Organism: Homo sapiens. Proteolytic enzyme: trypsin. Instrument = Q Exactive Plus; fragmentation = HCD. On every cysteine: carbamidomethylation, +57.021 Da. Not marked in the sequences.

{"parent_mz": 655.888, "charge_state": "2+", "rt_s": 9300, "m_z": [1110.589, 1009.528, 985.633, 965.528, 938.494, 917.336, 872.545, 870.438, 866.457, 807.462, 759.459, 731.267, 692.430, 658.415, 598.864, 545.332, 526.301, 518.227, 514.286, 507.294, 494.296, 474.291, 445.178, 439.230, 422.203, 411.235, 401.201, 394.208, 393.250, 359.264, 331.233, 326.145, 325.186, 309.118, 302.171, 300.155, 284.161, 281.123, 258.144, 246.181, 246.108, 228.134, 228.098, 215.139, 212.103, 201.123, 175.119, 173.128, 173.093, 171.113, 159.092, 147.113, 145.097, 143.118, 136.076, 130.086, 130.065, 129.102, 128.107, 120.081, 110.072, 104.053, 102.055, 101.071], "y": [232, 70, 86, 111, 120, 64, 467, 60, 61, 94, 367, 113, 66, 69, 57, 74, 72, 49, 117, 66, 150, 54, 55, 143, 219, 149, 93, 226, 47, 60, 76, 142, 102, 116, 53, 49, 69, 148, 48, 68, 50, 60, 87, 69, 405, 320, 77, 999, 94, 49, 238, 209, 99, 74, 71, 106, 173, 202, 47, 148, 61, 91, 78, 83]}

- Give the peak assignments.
  147.113 is y1 +K, 246.181 is y2 +V, 359.264 is y3 +I, 474.291 is y4 +D, 545.332 is y5 +A, 658.415 is y6 +L, 759.459 is y7 +T, 872.545 is y8 +I, 985.633 is y9 +I, 598.864 is y11(2+) +PN, 212.103 is b3 +GGP, 326.145 is b4 +N, 439.230 is b5 +I, 129.102 is y1-18, 130.086 is y1-17, 309.118 is b4-17, 422.203 is b5-17, 411.235 is a5, 300.155 is internal-LAD, 325.186 is internal-PNI, 401.201 is internal-TLAD

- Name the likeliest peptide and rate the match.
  {"GGPNIITLADIVK": "99%"}
Probably mixed in: TVTAMDVVYALK, 2+, precursor 655.85. Ions: 201.123 is b2, 302.171 is b3, 331.233 is y3, 494.296 is y4, 692.430 is y6, 807.462 is y7, 1110.589 is y10